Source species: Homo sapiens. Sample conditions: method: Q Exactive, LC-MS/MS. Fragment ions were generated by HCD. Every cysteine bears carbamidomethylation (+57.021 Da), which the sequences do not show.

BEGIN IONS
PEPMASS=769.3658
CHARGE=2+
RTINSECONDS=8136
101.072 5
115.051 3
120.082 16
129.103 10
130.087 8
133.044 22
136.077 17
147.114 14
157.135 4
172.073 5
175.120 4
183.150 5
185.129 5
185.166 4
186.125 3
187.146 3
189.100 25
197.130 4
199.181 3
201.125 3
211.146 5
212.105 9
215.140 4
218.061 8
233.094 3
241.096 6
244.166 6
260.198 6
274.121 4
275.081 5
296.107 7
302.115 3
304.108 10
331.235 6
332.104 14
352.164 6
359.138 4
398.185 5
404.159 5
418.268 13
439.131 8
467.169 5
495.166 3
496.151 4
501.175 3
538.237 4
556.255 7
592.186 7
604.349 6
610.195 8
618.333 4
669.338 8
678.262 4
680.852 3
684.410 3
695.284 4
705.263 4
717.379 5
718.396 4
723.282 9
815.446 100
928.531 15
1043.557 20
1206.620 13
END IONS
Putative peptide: GGGCYDIPNWSALK
Match probability: 99%
Source protein: Glycogen debranching enzyme (AGL, P35573) | Protein's organism: Homo sapiens
Peak labels:
mz,ion
815.446,y7
133.044,Imm-C(cam)
1043.557,y9
136.077,Imm-Y
928.531,y8
332.104,b4
147.114,y1
1206.620,y10
418.268,y4
129.103,y1-H2O
304.108,a4
723.282,b7
212.105,int. PN
218.061,int. GC
669.338,int. PNWSAL
439.131,int. CYD
130.087,y1-NH3
610.195,b6
592.186,b6-H2O
556.255,int. PNWSA
331.235,y3
260.198,y2
604.349,y5
398.185,int. PNW
172.073,b3
183.150,int. IP-CO
275.081,int. GGC
211.146,int. IP
185.129,int. AL
274.121,int. WS
157.135,int. AL-CO
496.151,int. GCYD
718.396,y6
695.284,a7
495.166,b5
115.051,b2